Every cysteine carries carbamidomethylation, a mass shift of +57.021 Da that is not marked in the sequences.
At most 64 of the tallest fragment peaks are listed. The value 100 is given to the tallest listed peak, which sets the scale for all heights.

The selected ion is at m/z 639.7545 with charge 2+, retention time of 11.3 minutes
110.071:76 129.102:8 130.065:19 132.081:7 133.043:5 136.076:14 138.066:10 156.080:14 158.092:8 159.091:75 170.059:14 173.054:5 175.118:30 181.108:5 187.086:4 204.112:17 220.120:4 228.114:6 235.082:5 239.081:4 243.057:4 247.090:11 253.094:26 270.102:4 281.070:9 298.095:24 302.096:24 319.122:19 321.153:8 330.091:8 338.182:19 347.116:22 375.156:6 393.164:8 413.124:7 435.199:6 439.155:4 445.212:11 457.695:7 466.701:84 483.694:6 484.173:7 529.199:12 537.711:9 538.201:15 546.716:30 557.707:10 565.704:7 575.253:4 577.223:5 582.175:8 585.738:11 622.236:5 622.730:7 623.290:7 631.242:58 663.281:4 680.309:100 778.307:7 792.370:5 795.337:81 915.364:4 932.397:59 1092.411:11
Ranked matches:
  WCHDGGNNYR, probability 0.99
Monoisotopic mass: 1277.4996 Da; Precursor error: -4.0 ppm; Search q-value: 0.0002; Order not shown by the fragments: G6-N8
Assignments:
680.309,y6
466.701,y8++
795.337,y7
110.071,imm(H)
159.091,imm(W)
932.397,y8
631.242,prec-NH3++
546.716,y9++
175.118,y1
253.094,internal HD
298.095,internal CH
347.116,b2
338.182,y2
319.122,a2
538.201,y9-NH3++
136.076,imm(Y)
537.711,y9-H2O++
321.153,y2-NH3
158.092,y1-NH3
413.124,internal CHD
484.173,b3
778.307,y7-NH3
457.695,y8-H2O++
623.290,y5
435.199,y3-NH3
133.043,imm(C(cam))
173.054,internal DG
663.281,y6-NH3
915.364,y8-NH3
270.102,internal CH-CO

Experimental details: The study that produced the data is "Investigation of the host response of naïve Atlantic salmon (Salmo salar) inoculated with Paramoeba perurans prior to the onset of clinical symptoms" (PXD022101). organism=Salmo salar. Sample conditions: material: blood serum. Proteins were digested with trypsin. The peptide ions were fragmented by HCD; the mass spectrometer was Q Exactive.